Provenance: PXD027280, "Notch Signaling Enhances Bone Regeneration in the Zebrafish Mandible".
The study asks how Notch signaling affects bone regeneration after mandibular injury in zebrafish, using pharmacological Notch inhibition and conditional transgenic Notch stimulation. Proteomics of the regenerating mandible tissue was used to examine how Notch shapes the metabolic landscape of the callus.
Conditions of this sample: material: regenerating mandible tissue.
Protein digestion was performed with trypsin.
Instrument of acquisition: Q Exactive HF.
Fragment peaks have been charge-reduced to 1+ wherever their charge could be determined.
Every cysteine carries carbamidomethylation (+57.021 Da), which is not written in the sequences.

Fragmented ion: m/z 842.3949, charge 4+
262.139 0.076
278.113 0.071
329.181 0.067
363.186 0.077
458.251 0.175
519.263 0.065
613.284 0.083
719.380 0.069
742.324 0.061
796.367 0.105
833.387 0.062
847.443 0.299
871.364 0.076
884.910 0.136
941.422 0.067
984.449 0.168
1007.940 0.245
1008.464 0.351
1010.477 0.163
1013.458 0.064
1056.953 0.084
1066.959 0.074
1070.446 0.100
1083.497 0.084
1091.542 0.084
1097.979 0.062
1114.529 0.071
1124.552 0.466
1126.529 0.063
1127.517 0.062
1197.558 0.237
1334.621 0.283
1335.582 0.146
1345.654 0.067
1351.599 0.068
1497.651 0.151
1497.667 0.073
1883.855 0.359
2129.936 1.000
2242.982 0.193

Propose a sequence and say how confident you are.
* SIQPHGVQYNIDMDGTLYHNVLEESYTDK | 99%

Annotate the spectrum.
  262.139 y2
  278.113 YN internal
  329.181 b3
  363.186 y3
  519.263 PHGVQ internal
  613.284 y5
  719.380 b7
  742.324 y6
  847.443 b8
  871.364 y7
  884.910 y15^2
  984.449 y8
  1007.940 y17^2
  1008.464 b18-NH3^2
  1013.458 y26^3
  1056.953 y18-NH3^2
  1124.552 b10
  1197.558 y10
  1334.621 y11
  1497.667 y12
  1883.855 y16
  2129.936 y18
  2242.982 y19

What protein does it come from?
ferroxidase (cp, Q7ZU12), residues 475 to 503.

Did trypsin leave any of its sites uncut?
No, none.